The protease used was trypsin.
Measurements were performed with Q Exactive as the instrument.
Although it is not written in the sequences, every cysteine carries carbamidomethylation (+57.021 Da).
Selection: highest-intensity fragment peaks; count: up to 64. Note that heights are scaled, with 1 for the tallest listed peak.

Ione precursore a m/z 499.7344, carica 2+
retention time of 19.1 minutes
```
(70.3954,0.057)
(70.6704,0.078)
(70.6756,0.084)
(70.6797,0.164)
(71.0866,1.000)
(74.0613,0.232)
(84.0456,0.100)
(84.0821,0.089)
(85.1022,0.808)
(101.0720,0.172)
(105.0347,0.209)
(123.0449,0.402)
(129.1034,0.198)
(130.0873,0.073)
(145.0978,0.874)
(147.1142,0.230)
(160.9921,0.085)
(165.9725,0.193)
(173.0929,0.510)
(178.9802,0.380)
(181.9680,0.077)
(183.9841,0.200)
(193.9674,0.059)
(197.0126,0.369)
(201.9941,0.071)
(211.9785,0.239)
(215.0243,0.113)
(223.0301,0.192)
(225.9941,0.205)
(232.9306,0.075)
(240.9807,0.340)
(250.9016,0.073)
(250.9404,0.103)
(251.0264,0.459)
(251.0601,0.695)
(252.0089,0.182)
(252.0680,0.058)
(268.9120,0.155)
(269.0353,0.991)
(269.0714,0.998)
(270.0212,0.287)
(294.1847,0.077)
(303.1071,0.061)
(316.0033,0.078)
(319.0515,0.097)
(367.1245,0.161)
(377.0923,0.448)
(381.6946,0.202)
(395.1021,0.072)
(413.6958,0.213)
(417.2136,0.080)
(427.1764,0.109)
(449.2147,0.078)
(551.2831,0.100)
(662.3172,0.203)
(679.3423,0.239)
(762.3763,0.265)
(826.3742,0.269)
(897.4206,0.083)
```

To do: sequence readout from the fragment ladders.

The precursor has m/z 499.7344 and charge 2+, which gives a neutral mass of 997.454 Da.

y-ion series, C-terminus onward, starting at 19.018 (water plus a proton):
y1 147.1142: +128.0964 = K
y2 294.1847: +147.0705 = F
y4 551.2831: +257.0984 = possibly A + W, or C(+57.02) + P, or E + Q (order not shown)
y5 679.3423: +128.0592 = Q
y6 826.3742: +147.0319 = M(+15.99)
y7 897.4206: +71.0464 = A
Last y -> MH+ (whole peptide): 101.04 = T

That gives TAM[Oxidation]Q<257.0984>FK; these steps do not settle the rest.

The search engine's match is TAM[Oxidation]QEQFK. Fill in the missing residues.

- EQ: calculated 257.101, observed 257.0984
Its calculated mass is 997.454 Da, and the precursor gives 997.454.

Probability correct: 0.99
Fragment annotation:
* 145.0978 = a2+
* 173.0929 = b2+
* 826.3742 = y6+
* 679.3423 = y5+
* 74.0613 = a1+
* 147.1142 = y1+
* 413.6958 = y6++
* 662.3172 = y5-NH3+
* 381.6946 = y6-CH4SO++
* 129.1034 = y1-H2O+
* 101.0720 = immonium Q
* 551.2831 = y4+
* 84.0456 = immonium E-H2O
* 84.0821 = immonium K-NH3
* 897.4206 = y7+
* 417.2136 = y7-CH4SO++
* 449.2147 = y7++
* 294.1847 = y2+
* 130.0873 = y1-NH3+